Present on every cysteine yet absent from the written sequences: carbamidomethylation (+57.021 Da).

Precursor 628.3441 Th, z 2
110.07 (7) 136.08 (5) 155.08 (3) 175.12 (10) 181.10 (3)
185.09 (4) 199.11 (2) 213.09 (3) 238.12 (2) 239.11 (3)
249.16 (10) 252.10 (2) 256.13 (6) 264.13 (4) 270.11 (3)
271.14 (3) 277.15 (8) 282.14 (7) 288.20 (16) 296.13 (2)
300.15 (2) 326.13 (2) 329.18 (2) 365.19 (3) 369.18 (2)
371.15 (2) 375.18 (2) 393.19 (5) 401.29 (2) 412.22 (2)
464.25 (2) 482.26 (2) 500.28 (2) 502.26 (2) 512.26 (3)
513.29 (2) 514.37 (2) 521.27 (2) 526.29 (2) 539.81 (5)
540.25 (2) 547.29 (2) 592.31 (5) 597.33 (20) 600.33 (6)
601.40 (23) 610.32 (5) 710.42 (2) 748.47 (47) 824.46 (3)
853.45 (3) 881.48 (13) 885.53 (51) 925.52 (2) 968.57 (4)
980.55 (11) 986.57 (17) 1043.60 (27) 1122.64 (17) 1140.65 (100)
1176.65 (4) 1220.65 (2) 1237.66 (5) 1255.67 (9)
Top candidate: DPGTHFSLILR - 99%
Modified residues: none | Calculated mass: 1254.6721 Da | Explained intensity: 68% | Measured neutral mass: 1254.674 Da
Annotated peaks: H immonium at 110.07, internal-PG at 155.08, y1 at 175.12, a2 at 185.09, b2 at 213.09, internal-TH at 239.11, b3-H2O at 252.10, b3 at 270.11, y2 at 288.20, internal-GTH at 296.13, b4 at 371.15, internal-PGTH at 393.19, y3 at 401.29, y4 at 514.37, internal-PGTHF at 540.25, y5 at 601.40, y6 at 748.47, y7 at 885.53, y8-H2O at 968.57, y8 at 986.57, y9 at 1043.60, y10-H2O at 1122.64, y10 at 1140.65, prec at 1255.67

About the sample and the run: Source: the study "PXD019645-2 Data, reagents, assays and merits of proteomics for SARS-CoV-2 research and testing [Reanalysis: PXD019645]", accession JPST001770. Proteins were cut into peptides with trypsin. Mass spectrometer used: Orbitrap Fusion Lumos.